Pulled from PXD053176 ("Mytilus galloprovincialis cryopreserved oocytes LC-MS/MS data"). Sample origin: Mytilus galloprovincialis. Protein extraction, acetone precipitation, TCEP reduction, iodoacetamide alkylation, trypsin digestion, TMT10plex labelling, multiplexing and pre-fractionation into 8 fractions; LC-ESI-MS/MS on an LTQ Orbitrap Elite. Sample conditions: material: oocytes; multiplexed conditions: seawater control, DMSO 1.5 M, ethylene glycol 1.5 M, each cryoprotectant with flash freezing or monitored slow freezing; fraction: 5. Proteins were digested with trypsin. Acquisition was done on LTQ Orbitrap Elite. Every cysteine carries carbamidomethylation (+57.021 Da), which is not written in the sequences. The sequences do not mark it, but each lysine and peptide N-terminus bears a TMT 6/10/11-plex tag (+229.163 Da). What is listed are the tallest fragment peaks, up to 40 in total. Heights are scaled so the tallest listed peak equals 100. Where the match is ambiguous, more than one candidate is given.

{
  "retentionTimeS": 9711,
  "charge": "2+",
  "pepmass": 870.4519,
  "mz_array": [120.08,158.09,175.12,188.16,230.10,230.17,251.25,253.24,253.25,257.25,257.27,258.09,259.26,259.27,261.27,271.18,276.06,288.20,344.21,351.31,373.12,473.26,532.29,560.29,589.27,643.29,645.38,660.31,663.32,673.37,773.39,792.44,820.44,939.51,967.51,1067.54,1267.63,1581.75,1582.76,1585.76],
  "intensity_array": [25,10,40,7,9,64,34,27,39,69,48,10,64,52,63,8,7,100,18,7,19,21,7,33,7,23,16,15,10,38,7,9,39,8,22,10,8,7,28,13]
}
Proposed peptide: NESIFFIPCDLR [99%]
Modified residues: only the fixed ones
Molecular formula: C76[13C]4H123N18[15N]O22S
Calculated monoisotopic mass: 1738.8915 Da
Cleavages seen: 9 of 11
Observed mass: 1738.889 Da
Marked peaks:
y2 288.20
whole tag 230.17
y1 175.12
b5 820.44
b4 673.37
b3 560.29
imm F 120.08
y5-NH3 643.29
b6 967.51
b2 473.26
internal PCD 373.12
b1 344.21
a4 645.38
y5 660.31
y1-NH3 158.09
internal PC 258.09
y8 1067.54
a5 792.44
internal PC-CO 230.10
a6 939.51
y2-NH3 271.18
y6 773.39
internal CD 276.06
a3 532.29